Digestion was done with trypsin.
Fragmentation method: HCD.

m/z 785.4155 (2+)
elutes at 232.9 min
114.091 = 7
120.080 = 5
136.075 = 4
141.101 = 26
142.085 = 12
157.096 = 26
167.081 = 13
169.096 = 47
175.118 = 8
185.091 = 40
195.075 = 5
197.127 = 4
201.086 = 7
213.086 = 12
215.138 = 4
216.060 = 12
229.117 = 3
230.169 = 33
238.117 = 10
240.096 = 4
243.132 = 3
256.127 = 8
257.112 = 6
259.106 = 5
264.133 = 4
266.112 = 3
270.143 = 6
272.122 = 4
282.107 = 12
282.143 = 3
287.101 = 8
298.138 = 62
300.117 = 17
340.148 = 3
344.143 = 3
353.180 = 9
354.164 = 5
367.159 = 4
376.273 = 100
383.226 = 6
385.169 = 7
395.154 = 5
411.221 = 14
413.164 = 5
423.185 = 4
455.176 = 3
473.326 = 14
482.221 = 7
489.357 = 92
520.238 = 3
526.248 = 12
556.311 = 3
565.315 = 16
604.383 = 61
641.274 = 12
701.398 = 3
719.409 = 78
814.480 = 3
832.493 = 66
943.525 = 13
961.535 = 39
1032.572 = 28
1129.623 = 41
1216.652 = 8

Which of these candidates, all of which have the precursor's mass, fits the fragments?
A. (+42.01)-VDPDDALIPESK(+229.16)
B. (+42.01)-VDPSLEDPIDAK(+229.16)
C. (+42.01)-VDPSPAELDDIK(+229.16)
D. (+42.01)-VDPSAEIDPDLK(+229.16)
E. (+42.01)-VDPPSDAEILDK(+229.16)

(+42.01)-VDPSPAELDDIK(+229.16), option C. Per candidate, the matched b and y ions number 5 for A, 7 for B, 13 for C, 10 for D and 7 for E.

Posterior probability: 99%
Peak identities:
  114.09 a1
  141.10 int PA-CO
  142.09 b1
  157.10 int PS-CO
  167.08 int PS-H2O
  169.10 int PA
  185.09 int PS
  201.09 int AE
  213.09 int DP
  215.14 int EL-CO
  229.12 a2
  230.17 cleaved tag
  238.12 int SPA-H2O
  243.13 int EL
  256.13 int SPA
  257.11 b2
  264.13 int PSP-H2O
  282.11 int DPS-H2O
  282.14 int PSP
  298.14 int PAE
  300.12 int DPS
  344.14 int LDD
  353.18 int PSPA
  354.16 b3
  376.27 y1
  385.17 int SPAE
  411.22 int PAEL
  423.19 b4-H2O
  482.22 int PSPAE
  489.36 y2
  520.24 b5-H2O
  526.25 int PAELD
  556.31 y8-H2O(2+)
  565.32 y8(2+)
  604.38 y3
  641.27 int PAELDD
  701.40 y4-H2O
  719.41 y4
  814.48 y5-H2O
  832.49 y5
  943.53 y6-H2O
  961.54 y6
  1032.57 y7
  1129.62 y8
  1216.65 y9